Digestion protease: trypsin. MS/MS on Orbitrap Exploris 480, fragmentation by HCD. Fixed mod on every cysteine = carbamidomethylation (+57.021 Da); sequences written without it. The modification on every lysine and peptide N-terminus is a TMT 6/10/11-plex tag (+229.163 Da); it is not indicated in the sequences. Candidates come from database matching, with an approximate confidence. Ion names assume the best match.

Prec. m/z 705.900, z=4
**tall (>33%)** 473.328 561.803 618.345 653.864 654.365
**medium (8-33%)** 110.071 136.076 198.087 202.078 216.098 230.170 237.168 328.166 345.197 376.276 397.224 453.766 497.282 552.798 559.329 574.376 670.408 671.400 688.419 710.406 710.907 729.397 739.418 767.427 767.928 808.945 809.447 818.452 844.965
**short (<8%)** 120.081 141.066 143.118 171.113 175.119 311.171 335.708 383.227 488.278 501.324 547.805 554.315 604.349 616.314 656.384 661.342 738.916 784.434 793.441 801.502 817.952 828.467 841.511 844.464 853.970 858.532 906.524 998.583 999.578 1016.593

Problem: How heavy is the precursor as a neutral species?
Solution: 2819.571 Da, the result of (m/z minus 1.00728) times 4.

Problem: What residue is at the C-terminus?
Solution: Lysine, K.

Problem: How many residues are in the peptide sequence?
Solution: Peptide length = 24 residues.

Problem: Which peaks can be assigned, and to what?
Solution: 473.328 y2, 654.365 b10^2 iso1, 653.864 b10^2, 618.345 b9^2, 561.803 b8^2, 809.447 b14-H2O^2 iso1, 397.224 b5^2, 688.419 y4, 376.276 y1, 559.329 b3, 710.907 b11^2 iso1, 808.945 b14-H2O^2, 710.406 b11^2, 552.798 b8-H2O^2, 230.170 tag ion, 574.376 y3, 198.087 internal NT-H2O, 345.197 b1, 453.766 b6^2, 767.928 b13^2 iso1, 237.168 y2^2, 216.098 internal NT, 497.282 b7^2, 670.408 y4-H2O, 110.071 imm. H, 818.452 b14^2 iso1, 767.427 b13^2, 793.441 b5, 844.464 b15-H2O^2, 738.916 b12^2, 817.952 b14^2, 1016.593 y8, 143.118 internal LG-CO, 335.708 y4-H2O^2, 858.532 y6, 171.113 internal LG, 998.583 y8-H2O, 801.502 y5, 488.278 b7-H2O^2, 656.384 b4, 906.524 b6

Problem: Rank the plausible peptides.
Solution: N(+0.98)TLPHLSELALGGTAVGTGLNTPK, 99%

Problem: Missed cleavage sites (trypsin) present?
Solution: No missed cleavages.